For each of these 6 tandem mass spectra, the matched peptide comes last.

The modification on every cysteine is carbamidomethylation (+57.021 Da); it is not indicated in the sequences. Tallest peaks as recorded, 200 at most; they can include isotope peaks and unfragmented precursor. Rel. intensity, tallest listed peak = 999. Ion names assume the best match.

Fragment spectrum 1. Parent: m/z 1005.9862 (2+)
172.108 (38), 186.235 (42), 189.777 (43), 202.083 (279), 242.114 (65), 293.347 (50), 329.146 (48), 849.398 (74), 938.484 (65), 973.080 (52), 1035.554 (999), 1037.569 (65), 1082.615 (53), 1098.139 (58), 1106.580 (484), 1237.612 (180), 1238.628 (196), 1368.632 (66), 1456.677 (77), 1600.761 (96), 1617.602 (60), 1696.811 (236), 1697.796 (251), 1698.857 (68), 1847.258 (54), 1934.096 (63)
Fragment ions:
mz,ion
938.48,y8
1035.55,y9 +P
1106.58,y10 +A
1237.61,y11 +M
1696.81,y16
202.08,b2 +SN
242.11,internal PGS
329.15,internal PGSS
Likeliest peptide: SNIPGSSMMAPALVETYSR
Conf.: 90%
Also possible: none close
Modifications: none; Precursor mass error: +1.4 ppm; Backbone bonds with an ion: 6 of 18; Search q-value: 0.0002; Protein: Mediator of RNA polymerase II transcription subunit 23 (LOC113495787, A0A7E5VQT2); Position in protein: 568-586

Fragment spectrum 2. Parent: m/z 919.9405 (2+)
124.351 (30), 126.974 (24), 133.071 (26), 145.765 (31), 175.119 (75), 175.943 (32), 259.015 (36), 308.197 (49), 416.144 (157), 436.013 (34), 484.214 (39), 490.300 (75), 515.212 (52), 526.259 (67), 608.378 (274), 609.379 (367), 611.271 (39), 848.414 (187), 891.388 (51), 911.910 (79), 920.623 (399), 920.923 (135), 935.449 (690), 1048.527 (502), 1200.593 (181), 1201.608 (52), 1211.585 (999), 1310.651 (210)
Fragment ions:
mz,ion
175.12,y1 +R
490.30,y4 +TTL
848.41,y8
935.45,y9 +S
1048.53,y10 +I
1211.59,y11 +Y
1310.65,y12 +V
611.27,b6-NH3
416.14,internal NDDA
Likeliest peptide: LNDDAVYISGGEDTTLR
Conf.: 90%
Also possible: none close
Modifications: none; Precursor mass error: -1.6 ppm; Backbone bonds with an ion: 7 of 16; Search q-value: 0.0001; Protein: tRNA (34-2'-O)-methyltransferase regulator WDR6 (LOC113500277, A0A7E5W840); Position in protein: 647-663

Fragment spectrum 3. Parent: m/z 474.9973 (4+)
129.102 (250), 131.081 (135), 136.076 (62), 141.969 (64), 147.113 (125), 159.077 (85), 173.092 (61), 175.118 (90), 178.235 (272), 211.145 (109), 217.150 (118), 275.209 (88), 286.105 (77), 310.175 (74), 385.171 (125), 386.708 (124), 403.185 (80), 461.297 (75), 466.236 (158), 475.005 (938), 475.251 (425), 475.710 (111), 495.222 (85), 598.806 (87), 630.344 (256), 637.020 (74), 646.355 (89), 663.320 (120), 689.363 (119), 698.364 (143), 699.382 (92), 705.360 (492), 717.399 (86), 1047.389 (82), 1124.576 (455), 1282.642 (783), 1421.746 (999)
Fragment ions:
mz,ion
147.11,y1 +K
275.21,y2 +K
630.34,y5 +PEE
1124.58,y10
1282.64,y12 +SA
698.36,y13²⁺ +L
403.19,b4
129.10,y1-H2O
689.36,y13-H2O²⁺
385.17,b4-H2O
Likeliest peptide: VDSTVLSAGGDHKPEEKK
Conf.: 90%
Also possible: none close
Modifications: none; Precursor mass error: +0.6 ppm; Backbone bonds with an ion: 7 of 17; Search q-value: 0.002; Protein: E3 SUMO-protein ligase RanBP2-like (LOC113492734, A0A7E5VD10); Position in protein: 2464-2481

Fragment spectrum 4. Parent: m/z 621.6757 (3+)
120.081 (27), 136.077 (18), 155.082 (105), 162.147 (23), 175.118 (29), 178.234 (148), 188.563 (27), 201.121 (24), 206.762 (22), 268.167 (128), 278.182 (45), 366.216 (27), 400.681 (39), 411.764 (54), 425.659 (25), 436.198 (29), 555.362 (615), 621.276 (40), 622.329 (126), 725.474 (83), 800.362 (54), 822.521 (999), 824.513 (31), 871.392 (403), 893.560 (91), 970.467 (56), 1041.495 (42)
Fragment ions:
mz,ion
175.12,y1 +R
555.36,y5
278.18,y5²⁺
725.47,y7 +GI
822.52,y8 +P
411.76,y8²⁺
893.56,y9 +A
800.36,b7
871.39,b8 +A
970.47,b9 +V
1041.50,b10 +A
155.08,internal PG
268.17,internal VAP
120.08,immonium F
Likeliest peptide: NPPTNFEAVAPGIPVLAR
Conf.: 90%
Also possible: none close
Modifications: none; Precursor mass error: +0.1 ppm; Backbone bonds with an ion: 7 of 17; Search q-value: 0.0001

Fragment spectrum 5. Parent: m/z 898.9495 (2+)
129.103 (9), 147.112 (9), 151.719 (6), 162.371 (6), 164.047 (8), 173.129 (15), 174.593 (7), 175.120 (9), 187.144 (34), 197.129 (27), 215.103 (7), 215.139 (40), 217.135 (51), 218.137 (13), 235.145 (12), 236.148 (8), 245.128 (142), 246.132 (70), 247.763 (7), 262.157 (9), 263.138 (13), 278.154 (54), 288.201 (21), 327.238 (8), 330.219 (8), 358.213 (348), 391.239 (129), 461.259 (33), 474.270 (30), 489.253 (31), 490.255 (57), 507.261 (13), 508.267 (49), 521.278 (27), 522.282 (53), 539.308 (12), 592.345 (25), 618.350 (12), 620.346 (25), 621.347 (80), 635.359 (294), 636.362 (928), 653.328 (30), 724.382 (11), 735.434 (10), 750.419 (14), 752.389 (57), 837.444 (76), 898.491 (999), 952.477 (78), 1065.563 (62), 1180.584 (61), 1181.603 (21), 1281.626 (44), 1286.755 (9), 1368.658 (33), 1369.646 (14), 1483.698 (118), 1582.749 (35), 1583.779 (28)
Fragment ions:
mz,ion
175.12,y1 +R
288.20,y2 +L
474.27,y4 +GE
750.42,y6 +YL
837.44,y7 +S
952.48,y8 +D
1065.56,y9 +L
1180.58,y10 +D
1281.63,y11 +T
1368.66,y12 +S
1483.70,y13 +D
1582.75,y14 +V
215.14,b2 +LT
197.13,b2-H2O
187.14,a2
Likeliest peptide: LTVDSTDLDSYLGELR
Conf.: 99%
Also possible: none close
Modifications: none; Precursor mass error: +0.3 ppm; Backbone bonds with an ion: 12 of 15; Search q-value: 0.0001; Protein: Serine/threonine-protein kinase TOR (LOC113507625, A0A7E5X1F0); Position in protein: 1425-1440

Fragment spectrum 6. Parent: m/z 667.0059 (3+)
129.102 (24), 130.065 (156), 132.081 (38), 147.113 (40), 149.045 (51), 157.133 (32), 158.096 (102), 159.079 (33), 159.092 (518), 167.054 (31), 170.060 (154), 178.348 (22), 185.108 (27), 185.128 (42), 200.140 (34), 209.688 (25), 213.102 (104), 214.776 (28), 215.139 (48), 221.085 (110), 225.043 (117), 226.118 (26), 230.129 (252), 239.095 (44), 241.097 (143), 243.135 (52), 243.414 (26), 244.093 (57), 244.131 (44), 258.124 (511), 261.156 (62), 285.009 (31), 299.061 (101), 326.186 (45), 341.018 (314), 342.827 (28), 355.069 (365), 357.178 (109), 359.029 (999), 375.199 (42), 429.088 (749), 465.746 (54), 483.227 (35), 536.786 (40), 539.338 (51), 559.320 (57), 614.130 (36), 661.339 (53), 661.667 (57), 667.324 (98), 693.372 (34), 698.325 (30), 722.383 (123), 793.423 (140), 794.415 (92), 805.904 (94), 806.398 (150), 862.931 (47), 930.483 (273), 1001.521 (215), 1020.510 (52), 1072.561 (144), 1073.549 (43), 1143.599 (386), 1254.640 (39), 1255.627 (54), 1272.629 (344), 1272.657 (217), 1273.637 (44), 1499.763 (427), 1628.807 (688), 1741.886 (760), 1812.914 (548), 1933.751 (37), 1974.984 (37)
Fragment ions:
mz,ion
147.11,y1 +K
261.16,y2 +N
375.20,y3 +N
559.32,y5 +AL
722.38,y6 +Y
793.42,y7 +A
930.48,y8 +H
465.75,y8²⁺
1001.52,y9 +A
1072.56,y10 +A
536.79,y10²⁺
1143.60,y11 +A
1272.63,y12 +E
693.37,y13²⁺ +L
1499.76,y14 +N
1628.81,y15 +E
1741.89,y16 +I
1812.91,y17 +A
258.12,b2 +WA
129.10,y1-H2O
244.13,y2-NH3
1254.64,y12-H2O
1255.63,y12-NH3
805.90,y15-H2O²⁺
806.40,y15-NH3²⁺
862.93,y16-NH3²⁺
230.13,a2
661.34,precursor-NH3³⁺
157.13,internal AI-CO
185.13,internal AI
215.14,internal IE-CO
243.14,internal IE
244.09,internal EN
357.18,internal IEN
159.09,immonium W
1273.64,y12 iso1
Likeliest peptide: WAIENLEAAAHAYALNNK
Conf.: 99%
Also possible: none close
Modifications: none; Precursor mass error: -0.0 ppm; Backbone bonds with an ion: 16 of 17; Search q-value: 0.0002

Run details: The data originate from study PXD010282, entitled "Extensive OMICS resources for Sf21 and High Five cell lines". The study covers Spodoptera frugiperda and Trichoplusia ni. The protein sample was treated with trypsin for digestion. The peak lists were processed by MaxQuant, which moves fragments of known charge to their 1+ m/z.